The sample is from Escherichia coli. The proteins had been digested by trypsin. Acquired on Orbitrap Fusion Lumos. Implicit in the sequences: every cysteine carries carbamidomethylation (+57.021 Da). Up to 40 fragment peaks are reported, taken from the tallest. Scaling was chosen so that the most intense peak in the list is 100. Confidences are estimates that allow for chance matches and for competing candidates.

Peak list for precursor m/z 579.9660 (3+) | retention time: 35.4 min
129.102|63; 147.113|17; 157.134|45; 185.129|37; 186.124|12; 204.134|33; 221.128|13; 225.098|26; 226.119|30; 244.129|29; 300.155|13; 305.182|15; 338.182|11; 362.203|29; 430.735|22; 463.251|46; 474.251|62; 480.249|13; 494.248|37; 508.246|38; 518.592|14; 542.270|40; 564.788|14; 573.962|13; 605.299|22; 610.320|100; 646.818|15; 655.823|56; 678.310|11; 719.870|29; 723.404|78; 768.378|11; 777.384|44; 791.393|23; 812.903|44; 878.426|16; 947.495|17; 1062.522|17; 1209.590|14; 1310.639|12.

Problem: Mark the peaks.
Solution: 147.113: y1+ | 204.134: y2+ | 305.182: y3+ | 362.203: y4+ | 463.251: y5+ | 610.320: y6+ | 723.404: y7+ | 430.735: y8++ | 947.495: y9+ | 474.251: y9++ | 1062.522: y10+ | 1209.590: y11+ | 605.299: y11++ | 1310.639: y12+ | 655.823: y12++ | 719.870: y13++ | 480.249: y13+++ | 777.384: y14++ | 518.592: y14+++ | 812.903: y15++ | 542.270: y15+++ | 185.129: b2+ | 300.155: b3+ | 791.393: b7+ | 878.426: b8+ | 508.246: b9++ | 564.788: b10++ | 129.102: y1-H2O+ | 186.124: y2-H2O+ | 646.818: y12-H2O++ | 768.378: y14-H2O++ | 157.134: a2+ | 573.962: parent-H2O+++ | 225.098: internal SH | 244.129: internal DK | 338.182: internal SHL

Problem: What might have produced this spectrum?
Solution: IADKTFDSHLFTGTGK (0.99)